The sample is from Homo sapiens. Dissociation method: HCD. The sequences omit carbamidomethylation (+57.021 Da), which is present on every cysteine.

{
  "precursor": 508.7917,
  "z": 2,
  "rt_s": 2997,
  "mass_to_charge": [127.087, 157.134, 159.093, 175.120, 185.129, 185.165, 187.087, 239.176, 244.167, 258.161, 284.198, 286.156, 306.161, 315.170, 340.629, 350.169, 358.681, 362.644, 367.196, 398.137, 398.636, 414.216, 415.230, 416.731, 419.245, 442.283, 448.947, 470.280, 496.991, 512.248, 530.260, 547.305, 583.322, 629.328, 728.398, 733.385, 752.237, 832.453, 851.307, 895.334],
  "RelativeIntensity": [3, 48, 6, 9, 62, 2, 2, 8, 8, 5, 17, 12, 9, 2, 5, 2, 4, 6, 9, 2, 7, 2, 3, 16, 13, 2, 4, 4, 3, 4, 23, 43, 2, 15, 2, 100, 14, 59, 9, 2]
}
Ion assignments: [(175.12, "y1 +R"), (306.16, "y2 +M"), (419.25, "y3 +L"), (547.31, "y4 +Q"), (733.39, "y5 +W"), (367.20, "y5^2"), (832.45, "y6 +V"), (416.73, "y6^2"), (185.13, "b2 +AL"), (284.20, "b3 +V"), (470.28, "b4 +W"), (358.68, "y5-NH3^2"), (157.13, "a2"), (442.28, "a4"), (258.16, "int VW-CO"), (286.16, "int VW"), (414.22, "int VWQ"), (159.09, "W immonium")]
Ranked matches:
#1 ALVWQLMR, probability 99%
Molecular formula: C47H77N13O10S | Mass error: +5.1 ppm | Share of listed intensity explained: 77% | Bond coverage: 6 of 7 | Measured neutral mass: 1015.569 Da | Residues the ladder does not order: A1-L2